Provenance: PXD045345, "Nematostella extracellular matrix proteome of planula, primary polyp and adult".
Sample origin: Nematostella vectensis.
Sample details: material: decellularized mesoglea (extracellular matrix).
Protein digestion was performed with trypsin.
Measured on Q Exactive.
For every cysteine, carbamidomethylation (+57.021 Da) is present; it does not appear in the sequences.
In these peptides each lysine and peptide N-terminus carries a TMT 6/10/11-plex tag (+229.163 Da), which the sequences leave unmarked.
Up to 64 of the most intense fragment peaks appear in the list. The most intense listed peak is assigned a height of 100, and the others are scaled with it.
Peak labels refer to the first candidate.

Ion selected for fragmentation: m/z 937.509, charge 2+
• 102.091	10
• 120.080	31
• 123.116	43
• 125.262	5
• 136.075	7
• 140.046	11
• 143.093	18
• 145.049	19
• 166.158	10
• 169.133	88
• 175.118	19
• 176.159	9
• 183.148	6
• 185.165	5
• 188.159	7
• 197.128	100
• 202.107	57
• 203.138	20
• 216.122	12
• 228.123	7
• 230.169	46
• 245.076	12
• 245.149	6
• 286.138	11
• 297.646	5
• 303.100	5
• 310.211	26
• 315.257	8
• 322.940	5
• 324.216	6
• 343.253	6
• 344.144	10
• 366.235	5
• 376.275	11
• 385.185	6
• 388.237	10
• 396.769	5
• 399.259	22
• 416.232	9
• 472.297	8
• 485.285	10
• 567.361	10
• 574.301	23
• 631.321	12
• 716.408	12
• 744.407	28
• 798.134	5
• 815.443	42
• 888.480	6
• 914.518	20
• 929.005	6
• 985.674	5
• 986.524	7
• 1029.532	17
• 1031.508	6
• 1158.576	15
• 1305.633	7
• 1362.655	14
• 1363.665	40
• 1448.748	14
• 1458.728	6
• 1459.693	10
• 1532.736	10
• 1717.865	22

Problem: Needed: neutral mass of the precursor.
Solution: It is 1873.003 Da, since (m/z − 1.00728) × 2 gives that value.

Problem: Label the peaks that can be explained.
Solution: y2 +LA (203.14); y4 +PV (399.26); b3 +TQD (574.30); b4 +G (631.32); b5 +I (744.41); b6 +A (815.44); b7 +V (914.52); b8 +D (1029.53); b9 +E (1158.58); b10 +F (1305.63); b11 +G (1362.66); b12-NH3 (1458.73); a5 (716.41); precursor-NH3(2+) (929.01); internal DGI (286.14); internal LPV (310.21); internal VDE (344.14); immonium F (120.08); cleaved tag (230.17)

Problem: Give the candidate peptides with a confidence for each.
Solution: TQDGIAVDEFGLPVLA
Estimated probability: 99%